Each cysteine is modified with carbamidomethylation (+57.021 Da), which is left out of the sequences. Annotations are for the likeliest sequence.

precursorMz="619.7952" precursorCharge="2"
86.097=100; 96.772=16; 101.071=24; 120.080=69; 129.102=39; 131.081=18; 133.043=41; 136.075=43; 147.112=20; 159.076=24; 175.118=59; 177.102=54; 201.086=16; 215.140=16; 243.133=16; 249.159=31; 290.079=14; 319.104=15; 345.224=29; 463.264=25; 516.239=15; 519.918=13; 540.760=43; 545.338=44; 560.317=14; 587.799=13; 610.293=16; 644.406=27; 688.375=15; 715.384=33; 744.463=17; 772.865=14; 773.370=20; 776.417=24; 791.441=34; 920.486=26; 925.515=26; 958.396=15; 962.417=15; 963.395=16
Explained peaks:
175.118	y1
345.224	y3
545.338	y5
644.406	y6
791.441	y7
920.486	y8
540.760	y9²⁺
159.076	b2
319.104	b3
131.081	a2
587.799	precursor-CH4SO²⁺
133.043	Imm-C(cam)
Assignment: SACEM[+15.9949]VTVAVR (confident, 99%)
Chemical formula: C49H87N15O18S2
Calculated mass: 1237.5795 Da
Bond coverage: 7 of 10
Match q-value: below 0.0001
Observed mass: 1237.576 Da

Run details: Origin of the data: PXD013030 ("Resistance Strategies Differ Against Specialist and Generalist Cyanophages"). Conditions of this sample: organism: Synechococcus; treatment: cyanophage infection. Peptides were generated by digestion with trypsin. The instrument in this experiment was Q Exactive; ions were fragmented by HCD.